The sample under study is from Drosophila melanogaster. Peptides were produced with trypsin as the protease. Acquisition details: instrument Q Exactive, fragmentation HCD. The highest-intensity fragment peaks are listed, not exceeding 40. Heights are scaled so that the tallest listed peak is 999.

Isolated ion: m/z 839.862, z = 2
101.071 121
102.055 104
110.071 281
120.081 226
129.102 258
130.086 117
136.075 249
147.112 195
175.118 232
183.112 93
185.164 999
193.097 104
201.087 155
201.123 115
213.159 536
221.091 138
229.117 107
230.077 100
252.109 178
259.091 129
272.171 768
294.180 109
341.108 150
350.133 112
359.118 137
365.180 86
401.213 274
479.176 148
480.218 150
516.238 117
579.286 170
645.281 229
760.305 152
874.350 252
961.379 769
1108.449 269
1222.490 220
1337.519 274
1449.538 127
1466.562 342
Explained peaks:
| m/z | ion |
|---|---|
| 175.118 | y1 +R |
| 272.171 | y2 +P |
| 401.213 | y3 +E |
| 516.238 | y4 +D |
| 645.281 | y5 +E |
| 760.305 | y6 +D |
| 874.350 | y7 +N |
| 961.379 | y8 +S |
| 1108.449 | y9 +F |
| 1222.490 | y10 +N |
| 1337.519 | y11 +D |
| 1466.562 | y12 +E |
| 213.159 | b2 +IV |
| 1449.538 | y12-NH3 |
| 185.164 | a2 |
| 201.123 | internal-VE-CO |
| 229.117 | internal-VE |
| 230.077 | internal-DN |
| 341.108 | internal-EDN-H2O |
| 359.118 | internal-EDN |
| 102.055 | imm(E) |
| 120.081 | imm(F) |
Plausible peptides:
  IVEDNFSNDEDEPR	confident, 99%
Chemical formula: C69H103N19O30
Matched intensity: 70%